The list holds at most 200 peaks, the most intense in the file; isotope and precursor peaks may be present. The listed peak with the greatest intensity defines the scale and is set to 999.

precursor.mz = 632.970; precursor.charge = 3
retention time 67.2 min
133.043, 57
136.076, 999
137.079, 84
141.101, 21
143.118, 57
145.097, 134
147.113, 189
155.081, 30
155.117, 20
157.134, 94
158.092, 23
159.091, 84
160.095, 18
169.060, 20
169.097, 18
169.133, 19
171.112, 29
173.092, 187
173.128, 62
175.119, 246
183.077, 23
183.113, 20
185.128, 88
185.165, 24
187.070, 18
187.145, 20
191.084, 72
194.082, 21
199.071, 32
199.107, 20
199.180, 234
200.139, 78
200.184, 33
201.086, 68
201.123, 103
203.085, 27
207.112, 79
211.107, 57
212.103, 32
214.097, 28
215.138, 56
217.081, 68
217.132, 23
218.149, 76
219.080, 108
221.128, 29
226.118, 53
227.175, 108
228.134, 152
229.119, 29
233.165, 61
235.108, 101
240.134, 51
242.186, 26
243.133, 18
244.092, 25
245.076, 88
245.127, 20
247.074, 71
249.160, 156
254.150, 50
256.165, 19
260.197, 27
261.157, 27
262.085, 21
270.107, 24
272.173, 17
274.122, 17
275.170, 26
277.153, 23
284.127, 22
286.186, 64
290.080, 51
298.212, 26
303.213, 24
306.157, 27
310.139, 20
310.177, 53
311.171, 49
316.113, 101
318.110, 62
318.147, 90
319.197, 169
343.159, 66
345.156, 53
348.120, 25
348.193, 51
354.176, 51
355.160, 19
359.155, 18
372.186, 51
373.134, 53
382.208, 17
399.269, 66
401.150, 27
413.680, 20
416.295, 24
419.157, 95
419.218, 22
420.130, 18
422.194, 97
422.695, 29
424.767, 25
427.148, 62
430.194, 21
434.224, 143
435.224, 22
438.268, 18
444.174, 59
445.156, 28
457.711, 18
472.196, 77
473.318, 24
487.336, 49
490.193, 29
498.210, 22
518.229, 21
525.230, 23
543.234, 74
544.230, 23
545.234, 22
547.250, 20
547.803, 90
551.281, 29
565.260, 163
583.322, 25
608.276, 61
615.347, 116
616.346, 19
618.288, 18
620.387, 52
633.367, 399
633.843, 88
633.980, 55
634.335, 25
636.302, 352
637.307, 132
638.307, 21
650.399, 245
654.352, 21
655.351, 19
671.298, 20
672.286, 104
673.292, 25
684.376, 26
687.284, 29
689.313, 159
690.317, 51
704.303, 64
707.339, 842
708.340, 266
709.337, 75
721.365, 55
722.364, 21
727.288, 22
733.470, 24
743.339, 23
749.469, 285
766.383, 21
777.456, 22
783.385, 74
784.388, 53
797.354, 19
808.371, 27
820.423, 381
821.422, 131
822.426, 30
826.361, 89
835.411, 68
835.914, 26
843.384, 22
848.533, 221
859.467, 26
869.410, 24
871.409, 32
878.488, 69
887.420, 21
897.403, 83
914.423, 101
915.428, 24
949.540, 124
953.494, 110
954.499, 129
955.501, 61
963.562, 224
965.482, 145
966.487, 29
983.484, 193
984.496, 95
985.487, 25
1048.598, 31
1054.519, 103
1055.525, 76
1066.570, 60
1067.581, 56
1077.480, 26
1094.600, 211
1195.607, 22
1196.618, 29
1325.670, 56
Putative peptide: VQDEAEK(+43.01)AYIAAMDTAK (confidence 90%)
Chemical formula: C80H129N21O30S
Monoisotopic mass: 1895.8935 Da
Intensity explained: 55%
Backbone bonds with an ion: 15 of 16
Peak labels:
136.08 → immonium Y
137.08 → immonium Y 13C
145.10 → int. TA-CO
147.11 → y1
155.08 → int. TA-H2O
157.13 → int. IA-CO
173.09 → int. TA
183.08 → int. EA-H2O
185.13 → int. IA
199.07 → int. DT-H2O
200.14 → a2
201.09 → int. EA
201.12 → y2-NH3
203.09 → int. AM
207.11 → int. AY-CO
211.11 → b2-NH3
217.08 → int. DT
218.15 → y2
219.08 → int. MD-CO
228.13 → b2
235.11 → int. AY
244.09 → int. QD
245.08 → int. DE
247.07 → int. MD
249.16 → int. YI-CO
256.17 → int. IAA
274.12 → int. AAM
277.15 → int. YI
310.14 → y6-NH3++
316.11 → int. DEA
318.11 → int. AMD
319.20 → y3
343.16 → b3
348.12 → int. MDT
348.19 → int. AYI
354.18 → y7++
372.19 → int. AEK(+43.01)
373.13 → int. QDE
413.68 → b7-NH3++
419.16 → int. AMDT
422.19 → b7++
422.70 → b7++ 13C
434.22 → y4
435.22 → y4 13C
444.17 → int. QDEA
445.16 → int. DEAE
457.71 → b8++
472.20 → b4
525.23 → b5-H2O
543.23 → b5
547.25 → y5-H2O
565.26 → y5
618.29 → y6-H2O
636.30 → y6
637.31 → y6 13C
638.31 → y6 13C2
672.29 → b6
673.29 → b6 13C
707.34 → y7
708.34 → y7 13C
709.34 → y7 13C2
820.42 → y8
821.42 → y8 13C
822.43 → y8 13C2
826.36 → b7-NH3
843.38 → b7
897.40 → b8-NH3
914.42 → b8
915.43 → b8 13C
965.48 → y9-H2O
966.49 → y9-H2O 13C
983.48 → y9
984.50 → y9 13C
1054.52 → y10
1055.53 → y10 13C
1077.48 → b9

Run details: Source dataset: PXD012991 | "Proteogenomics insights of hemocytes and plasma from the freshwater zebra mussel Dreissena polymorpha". This one is from Dreissena polymorpha. The peptides come from proteins digested with trypsin. Tandem mass spectra were obtained on Q Exactive.